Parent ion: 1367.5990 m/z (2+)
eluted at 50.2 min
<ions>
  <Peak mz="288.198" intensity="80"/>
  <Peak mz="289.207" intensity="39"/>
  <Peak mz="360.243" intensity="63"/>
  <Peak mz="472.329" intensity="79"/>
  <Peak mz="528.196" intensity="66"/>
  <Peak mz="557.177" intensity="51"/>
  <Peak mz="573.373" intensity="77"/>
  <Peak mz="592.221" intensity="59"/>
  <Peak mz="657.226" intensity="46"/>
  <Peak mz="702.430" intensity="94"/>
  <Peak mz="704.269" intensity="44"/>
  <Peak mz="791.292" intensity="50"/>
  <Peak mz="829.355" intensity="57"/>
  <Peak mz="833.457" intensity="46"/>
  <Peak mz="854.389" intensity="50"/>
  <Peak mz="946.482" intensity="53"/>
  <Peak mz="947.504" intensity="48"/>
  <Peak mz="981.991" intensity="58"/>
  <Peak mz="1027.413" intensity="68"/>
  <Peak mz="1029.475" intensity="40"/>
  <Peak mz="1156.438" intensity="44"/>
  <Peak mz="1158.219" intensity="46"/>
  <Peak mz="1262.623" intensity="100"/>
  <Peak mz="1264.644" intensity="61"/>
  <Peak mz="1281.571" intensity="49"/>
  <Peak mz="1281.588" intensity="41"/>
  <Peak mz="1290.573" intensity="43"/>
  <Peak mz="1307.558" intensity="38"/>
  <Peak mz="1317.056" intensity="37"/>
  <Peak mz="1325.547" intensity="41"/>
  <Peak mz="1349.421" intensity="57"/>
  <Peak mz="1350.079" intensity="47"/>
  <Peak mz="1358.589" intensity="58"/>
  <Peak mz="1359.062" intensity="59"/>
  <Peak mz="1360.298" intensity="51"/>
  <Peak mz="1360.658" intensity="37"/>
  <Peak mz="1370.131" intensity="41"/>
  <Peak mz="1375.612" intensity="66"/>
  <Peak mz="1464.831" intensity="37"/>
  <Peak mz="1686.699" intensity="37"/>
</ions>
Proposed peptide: SSSNESFSSNQSTESTQDEETLALR - probable
Modified residues: none; Chemical formula: C108H172N32O51; Bond coverage: 7 of 24; Source protein: Uncharacterized protein KIAA0513 (KIAA0513, O60268); Location: 72-96; Residues the ladder does not order: S1-S6, F7-N10, Q11-E14, S15-Q17, D18-E20, L22-A23, L24-R25
Peak identities: 1262.62 y11; 288.20 y2; 472.33 y4; 573.37 y5; 1027.41 b10; 592.22 b6; 1359.06 precursor-NH3(2+); 1358.59 precursor-H2O(2+); 946.48 y8; 854.39 y15(2+); 1325.55 b13-H2O

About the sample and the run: Material from Homo sapiens was analysed. The proteins underwent trypsin digestion. The instrument in this experiment was timsTOF Pro.